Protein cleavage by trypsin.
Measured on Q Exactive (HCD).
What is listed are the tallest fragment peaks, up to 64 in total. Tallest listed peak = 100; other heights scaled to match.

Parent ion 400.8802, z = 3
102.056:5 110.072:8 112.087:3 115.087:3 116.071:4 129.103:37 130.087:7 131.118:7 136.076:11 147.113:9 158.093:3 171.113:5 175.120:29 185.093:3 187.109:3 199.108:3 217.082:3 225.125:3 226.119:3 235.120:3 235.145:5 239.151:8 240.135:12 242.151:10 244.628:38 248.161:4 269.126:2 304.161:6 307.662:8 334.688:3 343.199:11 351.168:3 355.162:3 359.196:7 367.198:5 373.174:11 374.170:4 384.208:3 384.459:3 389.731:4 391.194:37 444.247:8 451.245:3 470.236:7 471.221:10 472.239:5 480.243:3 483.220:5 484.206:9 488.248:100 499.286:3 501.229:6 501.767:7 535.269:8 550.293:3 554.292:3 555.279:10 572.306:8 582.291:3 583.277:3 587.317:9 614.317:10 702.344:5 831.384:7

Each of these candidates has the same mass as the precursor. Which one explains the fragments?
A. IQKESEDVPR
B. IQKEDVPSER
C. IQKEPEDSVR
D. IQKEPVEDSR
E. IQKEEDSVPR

IQKEDVPSER, listed as B. Matches (b and y ions) = 6 for A, 13 for B, 6 for C, 7 for D and 6 for E.

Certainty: near certain
Annotated peaks: 102.056 E immonium, 112.087 R-NH3 immonium, 158.093 y1-NH3+, 175.120 y1+, 185.093 internal PS, 217.082 internal SE, 225.125 b2-NH3+, 242.151 b2+, 244.628 y4++, 304.161 y2+, 307.662 b5++, 355.162 internal KED-H2O, 373.174 internal KED, 374.170 y3-NH3+, 391.194 y3+, 470.236 y4-H2O+, 471.221 y4-NH3+, 472.239 internal KEDV, 480.243 y8++, 488.248 y4+, 499.286 b4+, 501.229 internal QKED, 535.269 y9-H2O++, 587.317 y5+, 614.317 b5+, 702.344 y6+, 831.384 y7+